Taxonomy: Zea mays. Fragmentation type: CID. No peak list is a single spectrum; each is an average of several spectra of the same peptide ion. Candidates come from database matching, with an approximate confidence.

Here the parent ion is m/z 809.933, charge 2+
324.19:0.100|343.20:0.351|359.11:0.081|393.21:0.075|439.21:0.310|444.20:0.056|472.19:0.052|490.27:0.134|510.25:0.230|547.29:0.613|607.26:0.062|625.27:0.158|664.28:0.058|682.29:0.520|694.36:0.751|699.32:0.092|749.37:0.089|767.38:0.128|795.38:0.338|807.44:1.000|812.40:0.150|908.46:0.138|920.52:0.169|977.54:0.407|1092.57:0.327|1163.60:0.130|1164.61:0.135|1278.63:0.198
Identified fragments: b3-NH3 = 324.19; y3 = 343.20; int(DADG) = 359.11; b4-NH3 = 439.21; y4 = 490.27; b5-NH3 = 510.25; y5 = 547.29; b6-NH3 = 625.27; b7-NH3 = 682.29; y6 = 694.36; b7 = 699.32; b8-NH3 = 795.38; y7 = 807.44; b8 = 812.40; b9-NH3 = 908.46; y8 = 920.52; y9 = 977.54; y10 = 1092.57; y11 = 1163.60; y11 iso1 = 1164.61; y12 = 1278.63
Possible identities: {"QLVDADGILFGFPAR": "99%"}
Molecular formula: C75H115N19O21
Stretches of unproven order: Q1-V3, P13-R15